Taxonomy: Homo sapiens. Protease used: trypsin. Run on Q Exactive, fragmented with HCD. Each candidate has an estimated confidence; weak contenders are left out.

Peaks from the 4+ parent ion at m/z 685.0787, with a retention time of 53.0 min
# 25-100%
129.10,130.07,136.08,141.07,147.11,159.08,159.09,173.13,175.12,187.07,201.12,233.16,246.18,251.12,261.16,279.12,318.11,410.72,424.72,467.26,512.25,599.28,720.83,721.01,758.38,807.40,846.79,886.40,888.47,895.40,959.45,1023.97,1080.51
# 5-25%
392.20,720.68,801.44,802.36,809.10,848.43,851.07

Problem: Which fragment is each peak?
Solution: y1 +R = 175.12, y4 +SSY = 512.25, y5 +S = 599.28, y7 +TW = 886.40, y11^2 = 720.83, y14^2 +GEY = 895.40, y15^2 +K = 959.45, y16^2 +E = 1023.97, y17^2 +L = 1080.51, y17^3 = 720.68, y18^3 +I = 758.38, y19^3 +F = 807.40, y20^3 +M = 851.07, b2 +GE = 187.07, b3 +M = 318.11, a2 = 159.08, internal FI-CO = 233.16, internal MF-CO = 251.12, internal FI = 261.16, internal MF = 279.12, internal MFI = 392.20, immonium Y = 136.08, immonium W = 159.09

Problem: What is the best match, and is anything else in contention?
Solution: GEMFILEKGEYPRWN(+0.98)TWSSSYR
Certainty: fairly confident, 95%